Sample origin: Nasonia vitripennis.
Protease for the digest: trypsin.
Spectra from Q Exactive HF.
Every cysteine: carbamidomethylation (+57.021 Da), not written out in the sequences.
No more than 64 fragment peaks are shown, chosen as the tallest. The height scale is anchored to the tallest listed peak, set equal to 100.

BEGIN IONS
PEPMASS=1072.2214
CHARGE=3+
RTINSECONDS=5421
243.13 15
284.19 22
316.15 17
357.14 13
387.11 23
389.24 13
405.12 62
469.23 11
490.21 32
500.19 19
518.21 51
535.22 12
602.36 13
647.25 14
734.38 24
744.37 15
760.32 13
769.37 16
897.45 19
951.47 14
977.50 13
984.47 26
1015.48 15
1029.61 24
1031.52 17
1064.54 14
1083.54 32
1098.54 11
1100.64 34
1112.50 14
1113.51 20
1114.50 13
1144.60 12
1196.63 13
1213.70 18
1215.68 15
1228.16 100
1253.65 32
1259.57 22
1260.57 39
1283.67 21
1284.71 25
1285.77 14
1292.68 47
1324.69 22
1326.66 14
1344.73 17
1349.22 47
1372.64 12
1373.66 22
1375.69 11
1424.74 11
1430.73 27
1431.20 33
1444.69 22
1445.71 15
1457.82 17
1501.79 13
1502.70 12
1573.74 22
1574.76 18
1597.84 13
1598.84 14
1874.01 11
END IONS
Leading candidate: SDSDIIEPELELSESIIEKDDILEIIEK
Reliability: high
Modifications: none
Chemical formula: C140H232N30O55
Monoisotopic mass: 3213.6279 Da
Explained intensity: 37%
Bonds covered: 10 of 27
Source protein: RRM domain-containing protein (A0A7M7Q1L4)
Order not fixed by the main ion series: S1-D4, P8-L12, S13-I16, D20-I25, I26-K28
Ions assigned: 316.15 [internal-SDI]; 387.11 [b4-H2O]; 389.24 [y3]; 405.12 [b4]; 490.21 [a5]; 500.19 [b5-H2O]; 518.21 [b5]; 1064.54 [b19 2+]; 1215.68 [y10]; 1228.16 [y21 2+]; 1283.67 [y22-H2O 2+]; 1292.68 [y22 2+]; 1344.73 [y11]; 1349.22 [y23 2+]; 1457.82 [y12]; 1874.01 [y16]